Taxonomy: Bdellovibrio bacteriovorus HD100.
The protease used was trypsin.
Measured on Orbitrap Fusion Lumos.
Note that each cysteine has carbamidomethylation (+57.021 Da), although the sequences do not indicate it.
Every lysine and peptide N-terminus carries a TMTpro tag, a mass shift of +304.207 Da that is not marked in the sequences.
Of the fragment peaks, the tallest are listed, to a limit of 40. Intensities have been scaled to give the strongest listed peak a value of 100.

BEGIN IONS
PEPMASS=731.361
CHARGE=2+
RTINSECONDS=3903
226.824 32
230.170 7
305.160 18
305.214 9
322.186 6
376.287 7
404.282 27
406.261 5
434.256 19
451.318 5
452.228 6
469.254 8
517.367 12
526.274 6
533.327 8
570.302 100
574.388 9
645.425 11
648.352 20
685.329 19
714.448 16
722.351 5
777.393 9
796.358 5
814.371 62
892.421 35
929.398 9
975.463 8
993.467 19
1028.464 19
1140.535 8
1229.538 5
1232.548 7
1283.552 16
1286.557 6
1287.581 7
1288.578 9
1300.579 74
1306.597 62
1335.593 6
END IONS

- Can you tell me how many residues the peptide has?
  9 residues.

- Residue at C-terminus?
  It is arginine (R).

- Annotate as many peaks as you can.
  322.19,y2
469.25,y3
570.30,y4
685.33,y5
814.37,y6
929.40,y7
1028.46,y8
434.26,b1
533.33,b2
648.35,b3
777.39,b4
892.42,b5
993.47,b6
1140.54,b7
305.16,y2-17
452.23,y3-17
796.36,y6-18
975.46,b6-18
406.26,a1
722.35,precursor-18^2
305.21,tag ion

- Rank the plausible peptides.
  EVDEDTFFR
Chance of being right: 99%

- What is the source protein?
  Stress response protein (yhbH, Q6MR69), residues 241 to 249.

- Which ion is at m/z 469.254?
  At m/z 469.254 the ion is y3, which denotes the last 3 residues (FFR), charge 1+.

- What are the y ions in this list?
  y2, y3, y4, y5, y6, y7 and y8.